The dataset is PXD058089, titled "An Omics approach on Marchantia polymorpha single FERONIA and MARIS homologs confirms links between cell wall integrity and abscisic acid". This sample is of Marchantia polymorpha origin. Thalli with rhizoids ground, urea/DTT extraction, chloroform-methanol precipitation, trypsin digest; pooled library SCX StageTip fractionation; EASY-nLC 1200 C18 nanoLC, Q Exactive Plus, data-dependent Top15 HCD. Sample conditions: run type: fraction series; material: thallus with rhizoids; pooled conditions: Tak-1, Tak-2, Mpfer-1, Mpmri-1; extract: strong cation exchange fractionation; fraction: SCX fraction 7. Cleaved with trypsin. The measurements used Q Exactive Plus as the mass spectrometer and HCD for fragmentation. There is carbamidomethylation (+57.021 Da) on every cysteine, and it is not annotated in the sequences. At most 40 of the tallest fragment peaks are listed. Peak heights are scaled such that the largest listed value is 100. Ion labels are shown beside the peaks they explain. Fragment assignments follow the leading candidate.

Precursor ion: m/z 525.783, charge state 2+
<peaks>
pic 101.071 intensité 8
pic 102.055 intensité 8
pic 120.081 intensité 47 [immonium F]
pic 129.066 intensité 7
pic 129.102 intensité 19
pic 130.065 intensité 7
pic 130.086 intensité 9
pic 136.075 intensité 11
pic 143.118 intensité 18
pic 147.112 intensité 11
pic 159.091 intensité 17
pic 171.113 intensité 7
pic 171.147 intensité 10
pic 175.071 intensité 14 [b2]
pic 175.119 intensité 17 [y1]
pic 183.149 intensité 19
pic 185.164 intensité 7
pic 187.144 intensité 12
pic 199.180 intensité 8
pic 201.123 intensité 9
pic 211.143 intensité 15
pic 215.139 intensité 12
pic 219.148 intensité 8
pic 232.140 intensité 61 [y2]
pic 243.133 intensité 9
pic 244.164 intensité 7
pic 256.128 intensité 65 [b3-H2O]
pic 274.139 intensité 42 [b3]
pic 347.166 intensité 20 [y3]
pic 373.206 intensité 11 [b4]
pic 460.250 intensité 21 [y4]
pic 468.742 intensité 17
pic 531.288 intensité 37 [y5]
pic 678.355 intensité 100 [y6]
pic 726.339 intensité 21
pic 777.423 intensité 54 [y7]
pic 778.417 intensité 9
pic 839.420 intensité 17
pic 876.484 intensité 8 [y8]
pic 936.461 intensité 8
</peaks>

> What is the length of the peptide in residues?
Length: 10 residues.

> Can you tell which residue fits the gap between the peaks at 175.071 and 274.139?
The residue matching the gap of 99.068 is valine (V), residue mass 99.068.

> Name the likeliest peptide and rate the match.
* SSVVFAIN(deam)GR	99%

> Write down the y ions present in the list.
y1, y2, y3, y4, y5, y6, y7 and y8.

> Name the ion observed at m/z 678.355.
The peak at m/z 678.355 is y6: the last 6 residues (FAINGR), charge 1+.